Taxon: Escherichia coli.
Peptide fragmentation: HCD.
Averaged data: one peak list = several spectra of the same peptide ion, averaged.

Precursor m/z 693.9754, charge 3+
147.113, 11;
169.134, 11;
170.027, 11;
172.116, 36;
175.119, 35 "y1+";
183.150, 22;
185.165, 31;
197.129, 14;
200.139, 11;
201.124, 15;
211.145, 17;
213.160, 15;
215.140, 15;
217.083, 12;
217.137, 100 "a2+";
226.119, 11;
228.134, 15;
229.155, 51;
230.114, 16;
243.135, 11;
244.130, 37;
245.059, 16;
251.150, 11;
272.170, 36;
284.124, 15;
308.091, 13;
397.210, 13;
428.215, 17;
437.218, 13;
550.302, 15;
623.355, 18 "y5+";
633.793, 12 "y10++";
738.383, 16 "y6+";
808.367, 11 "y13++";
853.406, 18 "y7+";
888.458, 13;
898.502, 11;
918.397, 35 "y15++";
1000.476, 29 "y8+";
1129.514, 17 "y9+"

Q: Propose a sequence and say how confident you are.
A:
1. MIGYSFDHEFN[+0.9840]DTFTVR	confident, 99%

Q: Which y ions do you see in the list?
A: y1, y5, y6, y7, y8, y9, y10, y13 and y15.